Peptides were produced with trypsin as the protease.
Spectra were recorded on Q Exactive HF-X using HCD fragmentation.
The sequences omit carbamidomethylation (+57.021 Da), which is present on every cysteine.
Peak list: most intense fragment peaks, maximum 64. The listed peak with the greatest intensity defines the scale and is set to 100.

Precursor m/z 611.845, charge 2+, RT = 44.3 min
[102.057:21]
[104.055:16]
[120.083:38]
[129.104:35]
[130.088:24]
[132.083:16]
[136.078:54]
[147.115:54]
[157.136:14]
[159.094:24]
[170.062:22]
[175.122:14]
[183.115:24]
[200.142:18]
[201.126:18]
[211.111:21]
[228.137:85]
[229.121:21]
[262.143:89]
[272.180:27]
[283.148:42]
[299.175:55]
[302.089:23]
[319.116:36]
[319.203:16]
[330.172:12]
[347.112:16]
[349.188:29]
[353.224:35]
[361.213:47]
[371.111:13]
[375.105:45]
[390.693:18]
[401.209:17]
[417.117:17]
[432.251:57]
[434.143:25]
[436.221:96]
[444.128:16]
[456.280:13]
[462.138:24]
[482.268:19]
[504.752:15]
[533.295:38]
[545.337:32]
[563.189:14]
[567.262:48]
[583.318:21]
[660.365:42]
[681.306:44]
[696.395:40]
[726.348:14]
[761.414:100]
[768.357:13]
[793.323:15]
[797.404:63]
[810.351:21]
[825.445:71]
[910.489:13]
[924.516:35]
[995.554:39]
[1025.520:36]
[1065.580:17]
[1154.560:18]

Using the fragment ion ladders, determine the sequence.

With m/z 611.845 and charge 2+, the precursor has a neutral mass of 1221.675 Da.

y series, C-terminal end first, starting from the mass of water plus a proton (19.018):
y1 147.115: +128.097 = K
y3 319.203: +172.088 = a gap, perhaps A + T
y4 482.268: +163.065 = Y
y5 583.318: +101.050 = T
y6 696.395: +113.077 = L/I
y7 825.445: +129.050 = E
y8 924.516: +99.071 = V
y9 995.554: +71.038 = A
Delta mass, final y ion to intact peptide (MH+): 227.13 = a gap, perhaps A + R, or L/I + N, or Q + V

Here is the b series, read from the N-terminus and starting from a proton (1.007):
b2 228.137: +227.130 = a gap, perhaps A + R, or L/I + N, or Q + V
b3 299.175: +71.038 = A

These singly charged ions give only part of the sequence: <gap 227.130>AVELTY<gap 172.088>K. L stands for leucine or isoleucine, which have the same mass.

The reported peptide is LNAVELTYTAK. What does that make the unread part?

Gap 227.130 -> LN (227.127)
Gap 172.088 -> TA (172.085)
Whole peptide: calculated 1221.661 Da, measured 1221.675.

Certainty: very strong, 99%
Identified fragments: 147.115 y1 +K; 319.203 y3 +TA; 482.268 y4 +Y; 583.318 y5 +T; 696.395 y6 +L; 825.445 y7 +E; 924.516 y8 +V; 995.554 y9 +A; 228.137 b2 +LN; 299.175 b3 +A; 129.104 y1-H2O; 130.088 y1-NH3; 201.126 y2-NH3; 211.111 b2-NH3; 200.142 a2; 102.057 Imm-E; 136.078 Imm-Y
Likely also present: WIRPEDLDENMSSSR, charge 3, m/z 612.29; its peaks: 175.122 y1; 349.188 y3; 436.221 y4; 456.280 b3; 567.262 y5; 681.306 y6; 797.404 b6; 810.351 y7; 910.489 b7; 1025.520 b8; 1154.560 b9